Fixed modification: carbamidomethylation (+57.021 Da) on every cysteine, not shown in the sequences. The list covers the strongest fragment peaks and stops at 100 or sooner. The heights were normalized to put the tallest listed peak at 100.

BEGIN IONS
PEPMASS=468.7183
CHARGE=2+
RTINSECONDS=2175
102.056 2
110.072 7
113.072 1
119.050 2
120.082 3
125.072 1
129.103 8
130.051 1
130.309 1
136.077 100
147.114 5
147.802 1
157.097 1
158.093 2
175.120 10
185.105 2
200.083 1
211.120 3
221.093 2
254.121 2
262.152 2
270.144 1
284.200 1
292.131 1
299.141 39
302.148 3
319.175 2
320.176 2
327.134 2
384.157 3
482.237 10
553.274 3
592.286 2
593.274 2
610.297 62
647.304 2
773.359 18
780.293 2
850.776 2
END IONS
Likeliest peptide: YYGAYGSR [almost certain]
PTMs: none; Elemental formula: C43H57N11O13; Share of listed intensity explained: 84%; Bond coverage: 7 of 7; From protein: Sarcosine dehydrogenase, mitochondrial (SARDH, Q9UL12); Location: 524-531; Residues whose order the peaks leave open: none
Peak assignments: 136.077 imm Y, 610.297 y6, 299.141 a2, 773.359 y7, 175.120 y1, 482.237 y4, 553.274 y5, 302.148 y3-NH3, 384.157 b3, 221.093 int YG, 158.093 y1-NH3, 593.274 y6-NH3, 327.134 b2, 319.175 y3, 592.286 y6-H2O, 262.152 y2, 292.131 int YGA

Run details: Sampled organism(s): Homo sapiens. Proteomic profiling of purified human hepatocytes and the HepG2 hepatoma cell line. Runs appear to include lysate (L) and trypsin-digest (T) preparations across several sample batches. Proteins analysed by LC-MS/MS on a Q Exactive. The spectra were recorded with HCD fragmentation.